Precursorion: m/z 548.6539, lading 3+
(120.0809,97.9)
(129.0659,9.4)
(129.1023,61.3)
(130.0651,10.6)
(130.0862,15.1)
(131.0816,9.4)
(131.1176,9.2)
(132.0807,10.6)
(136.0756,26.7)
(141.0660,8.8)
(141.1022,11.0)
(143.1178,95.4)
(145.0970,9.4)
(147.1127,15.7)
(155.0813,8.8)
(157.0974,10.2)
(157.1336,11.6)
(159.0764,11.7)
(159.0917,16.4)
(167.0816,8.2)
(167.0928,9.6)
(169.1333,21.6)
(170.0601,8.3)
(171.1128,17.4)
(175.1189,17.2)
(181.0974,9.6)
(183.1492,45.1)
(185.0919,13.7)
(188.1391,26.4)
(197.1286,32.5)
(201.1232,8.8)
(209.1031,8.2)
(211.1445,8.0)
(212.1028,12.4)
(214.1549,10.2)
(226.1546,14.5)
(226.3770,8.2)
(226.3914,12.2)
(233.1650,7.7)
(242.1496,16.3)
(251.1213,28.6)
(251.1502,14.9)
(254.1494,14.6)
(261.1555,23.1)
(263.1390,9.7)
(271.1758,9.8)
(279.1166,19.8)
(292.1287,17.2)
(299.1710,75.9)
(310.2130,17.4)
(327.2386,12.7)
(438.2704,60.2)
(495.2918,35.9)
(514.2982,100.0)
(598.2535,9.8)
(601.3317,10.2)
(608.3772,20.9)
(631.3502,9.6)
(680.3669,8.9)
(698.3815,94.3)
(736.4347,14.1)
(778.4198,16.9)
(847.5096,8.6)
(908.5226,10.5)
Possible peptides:
1. [Carbamidomethyl]-LQPVLQPLPSPGVGGK	highly likely
Modifications: carbamidomethylation on the N-terminus
Elemental formula: C75H126N20O21
Calculated mass: 1642.9406 Da
Mass error: -0.5 ppm
Bond coverage: 10 of 15
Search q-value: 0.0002
Source protein: Collagen alpha-3(VI) chain (COL6A3, P12111)
Residues: 1216-1231
Order not shown by the fragments: P3-V4, P7-L8, P11-V13
Fragment annotation: y1-H2O (129.1023), y1-NH3 (130.0862), y3^2 (131.0816), a1 (143.1178), y1 (147.1127), b1 (171.1128), int PGV (254.1494), y3 (261.1555), a2 (271.1758), b2 (299.1710), int PVL (310.2130), int QPVL (438.2704), b4 (495.2918), y6 (514.2982), y7 (601.3317), b5 (608.3772), y8-H2O (680.3669), y8 (698.3815), b6 (736.4347), y10 (908.5226)

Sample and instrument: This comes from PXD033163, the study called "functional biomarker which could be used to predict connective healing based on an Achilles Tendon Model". Species sampled: Homo sapiens. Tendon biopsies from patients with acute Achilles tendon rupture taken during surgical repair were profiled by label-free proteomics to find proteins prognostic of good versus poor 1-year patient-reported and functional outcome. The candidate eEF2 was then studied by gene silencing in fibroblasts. Digestion of the proteins employed trypsin. The technique used to fragment the peptides was HCD.